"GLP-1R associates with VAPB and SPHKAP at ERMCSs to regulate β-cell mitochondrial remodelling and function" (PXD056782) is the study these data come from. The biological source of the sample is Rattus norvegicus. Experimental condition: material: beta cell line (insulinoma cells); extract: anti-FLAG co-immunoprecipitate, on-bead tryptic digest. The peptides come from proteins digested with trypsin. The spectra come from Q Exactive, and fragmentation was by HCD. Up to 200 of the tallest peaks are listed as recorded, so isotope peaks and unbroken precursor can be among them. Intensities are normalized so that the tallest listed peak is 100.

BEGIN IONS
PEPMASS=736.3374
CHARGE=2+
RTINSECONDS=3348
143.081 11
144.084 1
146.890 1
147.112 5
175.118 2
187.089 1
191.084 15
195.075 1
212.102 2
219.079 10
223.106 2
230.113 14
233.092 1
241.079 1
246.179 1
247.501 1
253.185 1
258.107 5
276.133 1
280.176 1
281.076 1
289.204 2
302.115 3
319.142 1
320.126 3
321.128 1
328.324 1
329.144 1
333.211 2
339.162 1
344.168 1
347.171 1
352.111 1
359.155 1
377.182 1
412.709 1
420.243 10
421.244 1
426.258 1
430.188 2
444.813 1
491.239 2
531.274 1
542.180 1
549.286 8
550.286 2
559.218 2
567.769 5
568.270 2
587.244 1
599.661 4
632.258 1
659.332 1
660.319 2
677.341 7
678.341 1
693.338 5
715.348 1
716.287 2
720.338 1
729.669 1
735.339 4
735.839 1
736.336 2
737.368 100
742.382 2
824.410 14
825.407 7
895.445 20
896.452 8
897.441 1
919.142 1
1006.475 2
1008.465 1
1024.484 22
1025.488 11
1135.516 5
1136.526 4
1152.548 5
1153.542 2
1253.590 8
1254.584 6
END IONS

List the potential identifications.
SMTQEAFQESSVK
Posterior probability: 99%

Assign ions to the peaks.
y1 = 147.112, a2 = 191.084, int. TQ-H2O = 212.102, b2 = 219.079, int. TQ = 230.113, int. MT = 233.092, y2 = 246.179, int. QE = 258.107, int. FQ = 276.133, b3-H2O = 302.115, b3 = 320.126, b3 isotope = 321.128, int. QEA = 329.144, y3 = 333.211, int. AFQ = 347.171, int. TQE = 359.155, y7++ = 412.709, y4 = 420.243, y4 isotope = 421.244, int. TQEA = 430.188, y5-H2O = 531.274, y5 = 549.286, y5 isotope = 550.286, b5-H2O = 559.218, y10-H2O++ = 567.769, y10-H2O++ isotope = 568.270, y6-H2O = 659.332, y6-NH3 = 660.319, y6 = 677.341, y6 isotope = 678.341, precursor++ = 736.336, y7 = 824.410, y7 isotope = 825.407, y8 = 895.445, y8 isotope = 896.452, y9-H2O = 1006.475, y9 = 1024.484, y9 isotope = 1025.488, y10-NH3 = 1135.516, y10-NH3 isotope = 1136.526, y10 = 1152.548, y10 isotope = 1153.542, y11 = 1253.590, y11 isotope = 1254.584

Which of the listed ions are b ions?
b2 and b3.